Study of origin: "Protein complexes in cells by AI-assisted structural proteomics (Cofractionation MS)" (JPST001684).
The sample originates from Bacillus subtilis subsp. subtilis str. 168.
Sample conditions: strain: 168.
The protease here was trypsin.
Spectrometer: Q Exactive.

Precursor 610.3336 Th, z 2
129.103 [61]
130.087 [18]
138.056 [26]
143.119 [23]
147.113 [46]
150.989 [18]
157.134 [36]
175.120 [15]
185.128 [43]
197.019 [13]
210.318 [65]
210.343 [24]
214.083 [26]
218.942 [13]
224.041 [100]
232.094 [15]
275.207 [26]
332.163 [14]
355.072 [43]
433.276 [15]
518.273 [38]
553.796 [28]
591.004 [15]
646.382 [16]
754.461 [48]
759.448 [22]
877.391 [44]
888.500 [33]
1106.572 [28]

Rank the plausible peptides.
IAM[Oxidation]EIEELKK
Confidence: firm, 99%

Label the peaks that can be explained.
129.103: y1-18, 130.087: y1-17, 147.113: y1, 157.134: a2, 185.128: b2, 275.207: y2, 332.163: b3, 518.273: y8^2+, 553.796: y9^2+, 646.382: y5, 759.448: y6, 888.500: y7, 1106.572: y9

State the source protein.
Septum site-determining protein DivIVA (divIVA, P71021), residues 114 to 123.

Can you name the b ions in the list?
b2 and b3.